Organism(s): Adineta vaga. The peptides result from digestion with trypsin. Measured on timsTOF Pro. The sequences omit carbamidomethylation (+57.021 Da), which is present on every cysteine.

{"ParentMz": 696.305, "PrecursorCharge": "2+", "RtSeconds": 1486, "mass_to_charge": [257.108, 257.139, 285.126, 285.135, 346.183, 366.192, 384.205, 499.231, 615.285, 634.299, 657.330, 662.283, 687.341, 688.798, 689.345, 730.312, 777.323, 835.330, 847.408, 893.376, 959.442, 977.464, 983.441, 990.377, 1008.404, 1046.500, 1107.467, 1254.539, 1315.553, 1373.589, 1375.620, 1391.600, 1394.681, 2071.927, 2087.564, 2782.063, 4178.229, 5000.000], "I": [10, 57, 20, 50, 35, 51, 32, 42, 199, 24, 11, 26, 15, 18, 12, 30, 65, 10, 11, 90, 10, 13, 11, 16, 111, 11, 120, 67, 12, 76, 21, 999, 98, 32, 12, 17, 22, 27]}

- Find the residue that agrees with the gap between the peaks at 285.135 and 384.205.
  That is a gap of 99.070, so it matches valine (V) (residue mass 99.068).

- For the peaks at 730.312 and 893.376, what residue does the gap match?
  Subtraction gives 163.064, which matches the residue mass of tyrosine (Y) (163.063).

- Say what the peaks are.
  y3 +NGR at 346.183, y6 +GPD at 615.285, y7 +D at 730.312, y8 +Y at 893.376, y9 +D at 1008.404, y10 +V at 1107.467, y11 +F at 1254.539, b2 +HF at 285.135, b3 +V at 384.205, b4 +D at 499.231, b6 +YD at 777.323, b3-H2O at 366.192, a2 at 257.139, parent at 1391.600

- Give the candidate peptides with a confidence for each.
  HFVDYDGPDNGR
ID confidence: 99%

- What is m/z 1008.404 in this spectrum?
  At m/z 1008.404: y9, corresponding to the last 9 residues (DYDGPDNGR), charge 1+.